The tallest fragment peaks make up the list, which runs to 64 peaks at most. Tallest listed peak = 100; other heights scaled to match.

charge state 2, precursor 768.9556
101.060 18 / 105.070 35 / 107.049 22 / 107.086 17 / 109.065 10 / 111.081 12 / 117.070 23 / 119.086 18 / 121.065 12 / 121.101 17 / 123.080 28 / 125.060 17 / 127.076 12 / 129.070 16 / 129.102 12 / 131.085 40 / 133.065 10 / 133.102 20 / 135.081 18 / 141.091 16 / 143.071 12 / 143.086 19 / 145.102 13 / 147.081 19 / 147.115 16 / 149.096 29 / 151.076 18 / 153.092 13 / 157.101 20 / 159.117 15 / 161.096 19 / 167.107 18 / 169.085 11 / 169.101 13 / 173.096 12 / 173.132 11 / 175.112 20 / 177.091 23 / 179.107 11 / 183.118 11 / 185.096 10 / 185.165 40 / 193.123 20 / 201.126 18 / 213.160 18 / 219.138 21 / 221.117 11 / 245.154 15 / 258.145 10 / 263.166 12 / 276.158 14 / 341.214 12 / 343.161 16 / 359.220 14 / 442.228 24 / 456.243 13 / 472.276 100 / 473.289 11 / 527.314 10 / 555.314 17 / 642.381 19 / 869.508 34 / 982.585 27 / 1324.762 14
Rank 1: VINDLIVQGIPVEK
Estimated confidence: almost certain
Formula: C70H121N17O21 | Calculated mass: 1535.8923 Da | Mass error: +2.8 ppm | Explained intensity: 31% | Species: Saccharomyces cerevisiae | Precursor neutral mass: 1535.897 Da | Residues whose order the peaks leave open: V1-I2, N3-D4, V7-Q8, G9-I10, P11-V12
Ions assigned: 129.102 is y_1-H2O, 147.115 is y_1, 185.165 is a_2, 213.160 is b_2, 258.145 is y_2-H2O, 276.158 is y_2, 343.161 is int. IND, 442.228 is b_4, 456.243 is int. INDL, 472.276 is y_4, 555.314 is b_5, 642.381 is y_6, 869.508 is y_8, 982.585 is y_9, 1324.762 is y_12

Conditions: Sample organism: Saccharomyces cerevisiae. Experimental condition: material: mitochondria. Protein digestion was performed with trypsin. Acquisition instrument: Orbitrap Exploris 480.